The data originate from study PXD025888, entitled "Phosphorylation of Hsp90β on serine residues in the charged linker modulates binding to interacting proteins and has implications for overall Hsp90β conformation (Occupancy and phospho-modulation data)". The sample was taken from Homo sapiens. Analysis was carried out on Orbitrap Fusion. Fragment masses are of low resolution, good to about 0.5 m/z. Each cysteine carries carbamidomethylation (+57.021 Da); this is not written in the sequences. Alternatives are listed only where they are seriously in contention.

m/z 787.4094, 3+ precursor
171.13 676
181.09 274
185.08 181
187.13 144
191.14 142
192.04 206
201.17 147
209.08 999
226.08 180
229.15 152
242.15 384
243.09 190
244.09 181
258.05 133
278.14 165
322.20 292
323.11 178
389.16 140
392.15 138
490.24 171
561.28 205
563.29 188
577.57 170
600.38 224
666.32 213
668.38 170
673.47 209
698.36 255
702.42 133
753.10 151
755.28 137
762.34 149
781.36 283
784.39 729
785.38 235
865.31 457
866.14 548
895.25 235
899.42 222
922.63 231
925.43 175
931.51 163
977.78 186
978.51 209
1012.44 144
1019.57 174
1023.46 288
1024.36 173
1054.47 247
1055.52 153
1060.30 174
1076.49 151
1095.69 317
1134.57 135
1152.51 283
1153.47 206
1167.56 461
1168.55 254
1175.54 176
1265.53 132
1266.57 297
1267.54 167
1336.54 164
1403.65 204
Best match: AVAFQNPQTHVIENLHAAAYR[Label:13C(6)15N(4)] [almost certain, 99%]
Calculated monoisotopic mass: 2359.2061 Da | Backbone bonds with an ion: 15 of 20 | Protein's organism: Homo sapiens | Stretches of unproven order: A1-V2, P7-Q8, N14-L15, A18-Y20
Marked peaks:
  171.13 b2
  185.08 y1
  242.15 b3
  389.16 b4
  490.24 y4
  561.28 y5
  577.57 y15³⁺
  698.36 y6
  702.42 y12²⁺
  753.10 y13²⁺
  781.36 p-H2O³⁺
  865.31 y15²⁺
  922.63 y16²⁺
  925.43 y8
  1054.47 y9
  1055.52 y9 isotope
  1060.30 y18²⁺
  1076.49 b10-H2O
  1095.69 y19²⁺
  1167.56 y10
  1168.55 y10 isotope
  1175.54 b11-H2O
  1266.57 y11
  1267.54 y11 isotope
  1403.65 y12